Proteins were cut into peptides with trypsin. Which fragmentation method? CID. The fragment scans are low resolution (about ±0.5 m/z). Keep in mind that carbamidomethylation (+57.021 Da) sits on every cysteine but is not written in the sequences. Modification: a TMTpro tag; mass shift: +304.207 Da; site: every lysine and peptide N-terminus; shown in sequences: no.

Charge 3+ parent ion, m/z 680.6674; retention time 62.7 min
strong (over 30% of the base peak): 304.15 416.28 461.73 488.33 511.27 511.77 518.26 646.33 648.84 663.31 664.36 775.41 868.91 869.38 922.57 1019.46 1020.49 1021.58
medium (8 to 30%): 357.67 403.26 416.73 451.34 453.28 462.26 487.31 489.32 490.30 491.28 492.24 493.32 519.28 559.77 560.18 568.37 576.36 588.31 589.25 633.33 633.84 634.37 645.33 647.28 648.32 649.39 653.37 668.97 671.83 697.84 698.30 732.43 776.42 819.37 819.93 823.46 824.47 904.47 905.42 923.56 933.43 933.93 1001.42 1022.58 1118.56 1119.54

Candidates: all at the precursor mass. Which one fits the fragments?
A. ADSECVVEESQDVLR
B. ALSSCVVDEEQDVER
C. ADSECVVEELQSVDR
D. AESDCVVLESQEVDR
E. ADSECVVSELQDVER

Candidate B: ALSSCVVDEEQDVER. Number of matched b and y ions: 3 for A, 16 for B, 3 for C, 3 for D and 7 for E.

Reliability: confident
Identified fragments: 304.15: y2+ | 403.26: y3+ | 518.26: y4+ | 646.33: y5+ | 775.41: y6+ | 1019.46: y8+ | 576.36: b3+ | 663.31: b4+ | 823.46: b5+ | 922.57: b6+ | 1021.58: b7+ | 511.27: b7++ | 633.33: b9++ | 697.84: b10++ | 819.37: b12++ | 868.91: b13++ | 933.93: b14++ | 559.77: y9++ or b8-H2O++ | 904.47: y7+ or b6-H2O+ | 1118.56: y9+ or b8-H2O+ | 519.28: y4+ M+1 | 647.28: y5+ M+1 | 664.36: b4+ M+1 | 824.47: b5+ M+1 | 923.56: b6+ M+1 | 1020.49: y8+ M+1 | 1022.58: b7+ M+1